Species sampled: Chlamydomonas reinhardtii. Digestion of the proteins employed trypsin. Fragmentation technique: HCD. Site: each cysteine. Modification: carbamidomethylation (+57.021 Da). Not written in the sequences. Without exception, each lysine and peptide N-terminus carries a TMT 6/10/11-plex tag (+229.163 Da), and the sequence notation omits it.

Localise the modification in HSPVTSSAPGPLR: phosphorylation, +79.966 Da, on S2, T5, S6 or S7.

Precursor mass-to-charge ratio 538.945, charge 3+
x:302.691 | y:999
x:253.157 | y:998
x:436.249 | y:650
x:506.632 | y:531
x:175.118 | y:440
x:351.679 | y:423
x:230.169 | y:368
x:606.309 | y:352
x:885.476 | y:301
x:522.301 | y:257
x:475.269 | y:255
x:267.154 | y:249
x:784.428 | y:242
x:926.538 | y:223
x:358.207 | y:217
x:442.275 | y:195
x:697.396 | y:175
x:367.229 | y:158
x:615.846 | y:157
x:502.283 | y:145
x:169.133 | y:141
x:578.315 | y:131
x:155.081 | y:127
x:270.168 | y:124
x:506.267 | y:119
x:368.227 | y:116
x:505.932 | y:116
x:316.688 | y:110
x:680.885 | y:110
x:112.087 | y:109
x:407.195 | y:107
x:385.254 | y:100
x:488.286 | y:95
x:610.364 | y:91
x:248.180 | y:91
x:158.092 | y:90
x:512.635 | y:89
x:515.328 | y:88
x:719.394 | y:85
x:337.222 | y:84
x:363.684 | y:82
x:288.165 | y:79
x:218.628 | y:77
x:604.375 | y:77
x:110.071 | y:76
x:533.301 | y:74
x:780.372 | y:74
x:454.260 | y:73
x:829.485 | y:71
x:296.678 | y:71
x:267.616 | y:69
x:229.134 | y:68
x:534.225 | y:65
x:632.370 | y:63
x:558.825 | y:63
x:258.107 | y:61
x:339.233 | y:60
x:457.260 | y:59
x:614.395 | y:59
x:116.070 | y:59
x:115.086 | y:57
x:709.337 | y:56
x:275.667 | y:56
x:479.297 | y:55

The modified site is S2, giving HS(ph)PVTSSAPGPLR. b2++ at 267.616, b2+ at 534.225 and y9+ at 885.476 will fit S2 but will not fit T5. For b2++ at 267.616, y8+ at 784.428 and y9+ at 885.476, S2 gives a match and placement on S6 gives none. Looking at y7+ at 697.396, y8+ at 784.428 and y9+ at 885.476, the match is with S2, not with S7.

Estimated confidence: 0.99
Peak assignments: [(175.118, "y1+"), (385.254, "y3+"), (442.275, "y4+"), (270.168, "y5++"), (610.364, "y6+"), (697.396, "y7+"), (784.428, "y8+"), (885.476, "y9+"), (367.229, "b1+"), (534.225, "b2+"), (267.616, "b2++"), (158.092, "y1-NH3+"), (368.227, "y3-NH3+"), (522.301, "y5-NH3+"), (436.249, "b2-H3PO4+"), (218.628, "b2-H3PO4++"), (533.301, "b3-H3PO4+"), (267.154, "b3-H3PO4++"), (632.370, "b4-H3PO4+"), (316.688, "b4-H3PO4++"), (407.195, "b5-H2O++"), (339.233, "a1+"), (110.071, "imm H"), (112.087, "imm R-NH3"), (230.169, "tag ion")]